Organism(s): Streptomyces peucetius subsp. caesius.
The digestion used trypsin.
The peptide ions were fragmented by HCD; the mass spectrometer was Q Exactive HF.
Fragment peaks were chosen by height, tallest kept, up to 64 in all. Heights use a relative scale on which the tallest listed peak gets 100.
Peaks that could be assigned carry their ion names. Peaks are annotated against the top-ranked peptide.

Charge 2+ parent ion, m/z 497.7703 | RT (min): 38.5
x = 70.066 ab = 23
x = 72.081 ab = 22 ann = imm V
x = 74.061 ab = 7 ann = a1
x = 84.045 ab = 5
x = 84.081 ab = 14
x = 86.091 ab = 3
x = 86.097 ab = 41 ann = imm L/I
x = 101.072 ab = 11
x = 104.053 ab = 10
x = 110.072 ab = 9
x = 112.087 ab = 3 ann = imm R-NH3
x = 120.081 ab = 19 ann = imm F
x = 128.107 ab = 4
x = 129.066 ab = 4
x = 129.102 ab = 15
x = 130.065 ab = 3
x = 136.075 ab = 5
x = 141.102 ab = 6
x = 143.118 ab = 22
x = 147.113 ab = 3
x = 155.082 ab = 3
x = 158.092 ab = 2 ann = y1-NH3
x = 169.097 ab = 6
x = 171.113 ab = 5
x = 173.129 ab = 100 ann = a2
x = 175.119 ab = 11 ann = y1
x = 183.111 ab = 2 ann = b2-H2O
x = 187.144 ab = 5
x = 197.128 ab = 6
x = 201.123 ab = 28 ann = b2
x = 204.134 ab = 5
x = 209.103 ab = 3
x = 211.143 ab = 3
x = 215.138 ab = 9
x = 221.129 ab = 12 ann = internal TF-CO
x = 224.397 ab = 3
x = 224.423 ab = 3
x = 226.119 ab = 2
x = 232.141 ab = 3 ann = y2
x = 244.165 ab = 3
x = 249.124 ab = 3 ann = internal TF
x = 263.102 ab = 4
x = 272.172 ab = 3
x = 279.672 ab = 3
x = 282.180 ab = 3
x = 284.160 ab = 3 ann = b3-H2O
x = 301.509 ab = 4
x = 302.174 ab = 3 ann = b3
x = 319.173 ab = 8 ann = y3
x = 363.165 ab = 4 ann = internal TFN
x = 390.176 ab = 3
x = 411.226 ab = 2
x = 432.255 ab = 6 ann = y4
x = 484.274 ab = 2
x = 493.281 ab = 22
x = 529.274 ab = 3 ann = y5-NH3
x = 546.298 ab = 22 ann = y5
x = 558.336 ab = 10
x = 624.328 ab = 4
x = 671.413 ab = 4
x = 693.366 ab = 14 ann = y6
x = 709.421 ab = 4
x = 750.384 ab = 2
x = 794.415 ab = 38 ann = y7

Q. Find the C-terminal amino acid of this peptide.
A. That is arginine (R).

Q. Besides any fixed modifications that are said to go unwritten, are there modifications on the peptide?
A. No, nothing to report.

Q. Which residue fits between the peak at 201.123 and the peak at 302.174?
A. Delta = 101.051; match: threonine (T) (residue mass 101.048).

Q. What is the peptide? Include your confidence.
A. TVTFNLSGR, 99%

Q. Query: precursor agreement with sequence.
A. From the calculated m/z, 497.7694, an error of +1.7 ppm follows.

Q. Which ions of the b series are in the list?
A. b2 and b3.

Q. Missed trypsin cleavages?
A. None were missed.